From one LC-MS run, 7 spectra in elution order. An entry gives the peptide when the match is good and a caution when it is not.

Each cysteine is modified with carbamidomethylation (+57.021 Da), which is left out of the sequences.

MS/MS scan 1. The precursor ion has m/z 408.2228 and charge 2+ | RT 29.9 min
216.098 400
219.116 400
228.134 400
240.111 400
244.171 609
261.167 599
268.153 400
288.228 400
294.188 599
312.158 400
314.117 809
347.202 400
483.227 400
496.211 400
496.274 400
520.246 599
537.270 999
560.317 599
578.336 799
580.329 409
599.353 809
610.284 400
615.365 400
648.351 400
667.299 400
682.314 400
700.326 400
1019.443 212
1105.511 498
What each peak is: no assignments
Peptide candidates: unassigned

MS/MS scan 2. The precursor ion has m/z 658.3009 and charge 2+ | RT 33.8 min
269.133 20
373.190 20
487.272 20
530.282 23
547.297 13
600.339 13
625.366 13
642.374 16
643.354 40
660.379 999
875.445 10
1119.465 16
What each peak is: no assignments
Peptide candidates: not identified

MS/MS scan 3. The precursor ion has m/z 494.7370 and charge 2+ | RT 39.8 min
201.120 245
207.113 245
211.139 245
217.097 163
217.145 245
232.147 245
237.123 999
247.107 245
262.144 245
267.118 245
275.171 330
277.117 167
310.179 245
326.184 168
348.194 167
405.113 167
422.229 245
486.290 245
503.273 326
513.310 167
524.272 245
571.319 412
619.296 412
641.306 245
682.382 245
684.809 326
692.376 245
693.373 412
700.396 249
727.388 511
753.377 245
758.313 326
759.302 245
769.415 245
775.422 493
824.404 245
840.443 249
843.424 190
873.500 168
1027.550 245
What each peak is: no assignments
Peptide candidates: unknown

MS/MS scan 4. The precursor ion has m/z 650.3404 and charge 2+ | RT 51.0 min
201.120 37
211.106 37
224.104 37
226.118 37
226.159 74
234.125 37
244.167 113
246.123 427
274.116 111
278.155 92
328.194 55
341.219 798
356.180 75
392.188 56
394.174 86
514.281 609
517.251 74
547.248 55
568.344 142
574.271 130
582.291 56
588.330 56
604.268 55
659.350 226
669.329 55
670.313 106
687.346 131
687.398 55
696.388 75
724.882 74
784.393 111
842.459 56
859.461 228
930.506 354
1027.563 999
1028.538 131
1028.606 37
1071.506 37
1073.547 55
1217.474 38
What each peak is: y3 = 341.219 | y5 = 568.344 | y2 = 244.167 | b5 = 604.268
Peptide candidates: {"DCKVTQQVPPK": "unlikely"}

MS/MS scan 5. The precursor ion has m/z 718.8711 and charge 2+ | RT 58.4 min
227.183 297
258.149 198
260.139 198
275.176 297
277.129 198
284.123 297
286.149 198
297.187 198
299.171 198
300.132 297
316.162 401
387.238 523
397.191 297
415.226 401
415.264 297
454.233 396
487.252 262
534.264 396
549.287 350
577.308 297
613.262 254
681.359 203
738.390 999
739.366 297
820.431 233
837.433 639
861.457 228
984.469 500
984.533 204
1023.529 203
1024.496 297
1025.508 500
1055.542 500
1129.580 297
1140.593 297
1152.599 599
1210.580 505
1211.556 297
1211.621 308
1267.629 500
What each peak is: no assignments
Peptide candidates: not identified

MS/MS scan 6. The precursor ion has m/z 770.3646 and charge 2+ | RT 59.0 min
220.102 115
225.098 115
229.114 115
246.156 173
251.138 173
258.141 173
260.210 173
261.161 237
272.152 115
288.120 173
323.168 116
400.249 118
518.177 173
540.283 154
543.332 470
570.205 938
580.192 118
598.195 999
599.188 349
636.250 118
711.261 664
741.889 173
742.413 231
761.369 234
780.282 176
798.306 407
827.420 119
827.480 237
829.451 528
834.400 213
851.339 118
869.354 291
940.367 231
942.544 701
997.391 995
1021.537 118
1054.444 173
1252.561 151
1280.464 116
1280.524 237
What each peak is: no assignments
Peptide candidates: no confident match

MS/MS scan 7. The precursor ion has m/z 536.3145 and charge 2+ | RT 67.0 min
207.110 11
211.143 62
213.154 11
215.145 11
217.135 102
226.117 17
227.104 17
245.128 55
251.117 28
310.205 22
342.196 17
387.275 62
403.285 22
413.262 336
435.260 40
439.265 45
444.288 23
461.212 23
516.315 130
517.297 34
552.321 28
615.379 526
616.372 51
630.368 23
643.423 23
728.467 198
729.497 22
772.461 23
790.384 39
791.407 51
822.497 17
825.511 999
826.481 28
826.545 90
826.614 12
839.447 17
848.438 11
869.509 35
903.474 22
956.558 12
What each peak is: b7 = 825.511 | y5 = 615.379 | b7^2+ = 413.262 | y6 = 728.467 | y4 = 516.315
Peptide candidates: {"M[+15.9949]PVIVLRDL": "unlikely", "M[+15.9949]VPIVLRDL": "unlikely"}
The order of two neighbouring residues is in doubt.

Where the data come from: Organism: Oncorhynchus mykiss. The sample: material: posterior intestinal mucosa; treatment: Yersinia ruckeri biotype 1 (CSF007-82) bath exposure; time: 3 days post exposure; extract: FASP tryptic digest. The proteins had been digested by trypsin. Instrument for these spectra: TripleTOF 5600.